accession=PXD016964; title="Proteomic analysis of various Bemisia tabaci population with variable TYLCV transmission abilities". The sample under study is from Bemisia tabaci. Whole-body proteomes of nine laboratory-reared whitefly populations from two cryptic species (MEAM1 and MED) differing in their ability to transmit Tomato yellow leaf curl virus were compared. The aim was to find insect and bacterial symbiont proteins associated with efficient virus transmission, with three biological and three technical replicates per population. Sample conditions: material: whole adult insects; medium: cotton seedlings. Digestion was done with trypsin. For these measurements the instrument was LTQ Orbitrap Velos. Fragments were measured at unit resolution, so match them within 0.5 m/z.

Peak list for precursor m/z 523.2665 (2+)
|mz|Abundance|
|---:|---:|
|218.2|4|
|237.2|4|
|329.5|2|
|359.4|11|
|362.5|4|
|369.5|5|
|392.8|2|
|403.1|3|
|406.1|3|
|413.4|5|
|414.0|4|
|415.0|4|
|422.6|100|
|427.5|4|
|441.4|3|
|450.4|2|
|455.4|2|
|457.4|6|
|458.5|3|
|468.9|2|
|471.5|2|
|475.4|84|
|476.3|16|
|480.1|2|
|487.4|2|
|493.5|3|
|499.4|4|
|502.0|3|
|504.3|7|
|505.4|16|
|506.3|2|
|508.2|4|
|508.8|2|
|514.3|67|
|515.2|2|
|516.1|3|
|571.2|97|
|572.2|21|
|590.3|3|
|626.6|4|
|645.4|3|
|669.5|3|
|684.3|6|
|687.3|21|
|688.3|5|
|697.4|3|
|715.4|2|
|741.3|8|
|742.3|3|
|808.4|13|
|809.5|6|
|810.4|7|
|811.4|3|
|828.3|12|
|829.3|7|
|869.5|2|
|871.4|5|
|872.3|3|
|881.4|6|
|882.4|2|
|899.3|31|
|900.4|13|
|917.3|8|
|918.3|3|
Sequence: SDRPDLGSAK 0.99
Modifications: none
Formula: C42H72N14O17
Intensity explained: 75%
Bond coverage: 8 of 9
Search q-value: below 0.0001
Neutral mass: 1044.518 Da
Annotation: 218.2: y2; 475.4: y5; 590.3: y6; 687.3: y7; 422.6: y8++; 571.2: b5; 684.3: b6; 741.3: b7; 828.3: b8; 899.3: b9; 810.4: b8-H2O; 881.4: b9-H2O; 871.4: a9; 514.3: parent-H2O++; 476.3: y5 isotope; 572.2: b5 isotope; 688.3: y7 isotope; 742.3: b7 isotope; 829.3: b8 isotope; 900.4: b9 isotope